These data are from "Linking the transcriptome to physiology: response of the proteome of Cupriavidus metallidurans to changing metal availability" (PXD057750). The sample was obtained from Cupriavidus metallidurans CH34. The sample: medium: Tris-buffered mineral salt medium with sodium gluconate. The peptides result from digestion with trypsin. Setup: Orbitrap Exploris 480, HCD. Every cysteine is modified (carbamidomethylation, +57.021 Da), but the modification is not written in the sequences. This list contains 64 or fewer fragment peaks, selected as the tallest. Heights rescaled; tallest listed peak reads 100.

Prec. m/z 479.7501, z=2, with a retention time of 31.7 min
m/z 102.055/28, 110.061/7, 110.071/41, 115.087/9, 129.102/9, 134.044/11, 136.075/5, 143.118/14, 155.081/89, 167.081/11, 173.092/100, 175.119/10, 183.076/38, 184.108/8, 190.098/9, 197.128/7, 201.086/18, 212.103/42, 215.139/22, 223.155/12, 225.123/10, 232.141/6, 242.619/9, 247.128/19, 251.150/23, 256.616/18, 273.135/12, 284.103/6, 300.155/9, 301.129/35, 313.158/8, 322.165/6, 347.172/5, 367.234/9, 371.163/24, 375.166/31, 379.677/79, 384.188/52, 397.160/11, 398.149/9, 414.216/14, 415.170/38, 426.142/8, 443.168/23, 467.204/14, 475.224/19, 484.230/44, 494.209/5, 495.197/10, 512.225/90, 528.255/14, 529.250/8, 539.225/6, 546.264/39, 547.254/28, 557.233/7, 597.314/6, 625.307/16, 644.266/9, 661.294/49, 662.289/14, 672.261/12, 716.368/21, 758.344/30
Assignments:
175.119 → y1
232.141 → y2
475.224 → y5
546.264 → y6
716.368 → y8
300.155 → b3
528.255 → y6-H2O
225.123 → b2-H2O
102.055 → a1
215.139 → a2
Leading candidate: ELGIAGGEGR - very likely
Calculated monoisotopic mass: 957.4880 Da; Share of listed intensity explained: 13%; Backbone bonds with an ion: 6 of 9; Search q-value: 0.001; Residues the ladder does not order: E1-L2, G6-E8